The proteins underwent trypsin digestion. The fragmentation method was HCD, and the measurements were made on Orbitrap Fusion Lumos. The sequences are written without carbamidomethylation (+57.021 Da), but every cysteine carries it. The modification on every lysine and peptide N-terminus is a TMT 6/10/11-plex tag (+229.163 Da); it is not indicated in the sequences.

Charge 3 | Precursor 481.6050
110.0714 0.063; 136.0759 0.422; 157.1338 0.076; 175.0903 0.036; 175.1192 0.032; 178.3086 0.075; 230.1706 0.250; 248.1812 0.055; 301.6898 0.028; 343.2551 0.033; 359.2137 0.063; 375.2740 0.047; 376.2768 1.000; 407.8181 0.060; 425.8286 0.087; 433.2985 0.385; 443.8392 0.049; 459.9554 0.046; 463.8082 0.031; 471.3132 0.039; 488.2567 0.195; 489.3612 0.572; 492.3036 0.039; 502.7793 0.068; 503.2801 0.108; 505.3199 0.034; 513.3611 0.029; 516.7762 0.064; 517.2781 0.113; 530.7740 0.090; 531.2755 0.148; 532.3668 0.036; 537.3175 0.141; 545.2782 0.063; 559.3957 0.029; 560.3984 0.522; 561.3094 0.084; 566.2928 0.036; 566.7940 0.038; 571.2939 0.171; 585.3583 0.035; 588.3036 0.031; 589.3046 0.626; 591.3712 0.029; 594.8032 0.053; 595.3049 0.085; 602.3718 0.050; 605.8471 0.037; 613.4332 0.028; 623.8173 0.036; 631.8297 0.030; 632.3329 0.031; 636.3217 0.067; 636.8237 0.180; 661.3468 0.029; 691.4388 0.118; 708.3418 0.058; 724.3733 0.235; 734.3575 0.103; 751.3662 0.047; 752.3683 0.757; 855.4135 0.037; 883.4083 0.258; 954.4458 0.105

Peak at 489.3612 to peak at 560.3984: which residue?
Gap: 71.0372 | Match: alanine (A) | Residue mass: 71.0371

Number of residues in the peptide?
Length: 8 residues.

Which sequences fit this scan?
EETYMAIK
Match probability: 0.99
Alternatives: none found

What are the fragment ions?
y1+ at 376.2768; y2+ at 489.3612; y3+ at 560.3984; y4+ at 691.4388; b1+ at 359.2137; b2+ at 488.2567; b3+ at 589.3046; b4+ at 752.3683; b5+ at 883.4083; b6+ at 954.4458; b3-H2O+ at 571.2939; b4-H2O+ at 734.3575; a3+ at 561.3094; a4+ at 724.3733; a5+ at 855.4135; immonium Y at 136.0759; tag ion at 230.1706

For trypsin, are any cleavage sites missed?
Count: 0.